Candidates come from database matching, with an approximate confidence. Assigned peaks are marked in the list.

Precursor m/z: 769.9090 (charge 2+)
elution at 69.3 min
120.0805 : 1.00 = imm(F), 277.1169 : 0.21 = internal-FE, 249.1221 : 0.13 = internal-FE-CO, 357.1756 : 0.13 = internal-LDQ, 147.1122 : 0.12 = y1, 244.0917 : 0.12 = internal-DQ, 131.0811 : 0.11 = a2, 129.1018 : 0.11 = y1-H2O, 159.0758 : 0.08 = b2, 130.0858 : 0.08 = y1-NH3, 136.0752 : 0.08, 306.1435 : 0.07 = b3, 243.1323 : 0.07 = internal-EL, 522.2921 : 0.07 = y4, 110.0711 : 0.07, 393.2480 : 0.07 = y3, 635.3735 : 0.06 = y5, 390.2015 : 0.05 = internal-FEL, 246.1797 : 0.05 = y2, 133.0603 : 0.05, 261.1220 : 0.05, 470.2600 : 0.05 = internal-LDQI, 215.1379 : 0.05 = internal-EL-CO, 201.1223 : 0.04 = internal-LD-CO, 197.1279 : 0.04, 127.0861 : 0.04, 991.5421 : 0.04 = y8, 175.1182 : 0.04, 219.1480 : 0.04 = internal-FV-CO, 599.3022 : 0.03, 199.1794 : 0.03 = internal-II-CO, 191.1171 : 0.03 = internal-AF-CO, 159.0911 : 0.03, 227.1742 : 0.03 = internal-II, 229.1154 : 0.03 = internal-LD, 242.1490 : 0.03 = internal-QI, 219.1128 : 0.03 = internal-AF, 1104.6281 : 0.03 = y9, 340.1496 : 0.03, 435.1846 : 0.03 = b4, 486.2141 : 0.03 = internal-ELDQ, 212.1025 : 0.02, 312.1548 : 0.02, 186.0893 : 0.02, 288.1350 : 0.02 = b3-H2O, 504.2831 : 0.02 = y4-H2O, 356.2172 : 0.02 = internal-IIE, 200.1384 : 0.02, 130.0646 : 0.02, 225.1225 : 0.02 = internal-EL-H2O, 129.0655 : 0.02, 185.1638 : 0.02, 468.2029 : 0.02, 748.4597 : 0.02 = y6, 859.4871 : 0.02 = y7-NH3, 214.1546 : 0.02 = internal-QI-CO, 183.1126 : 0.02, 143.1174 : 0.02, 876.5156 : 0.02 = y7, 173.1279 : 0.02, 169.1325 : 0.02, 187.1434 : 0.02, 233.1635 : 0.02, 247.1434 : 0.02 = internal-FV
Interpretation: SAFELDQIIEFVK
ID confidence: confident
Close rivals: n/a
Elemental formula: C72H111N15O22; Calculated monoisotopic mass: 1537.8028 Da; Precursor mass error: +0.4 ppm; Intensity explained: 81%; Bonds covered: 11 of 12; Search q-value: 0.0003

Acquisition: Protein digestion was performed with trypsin. The technique used to fragment the peptides was HCD.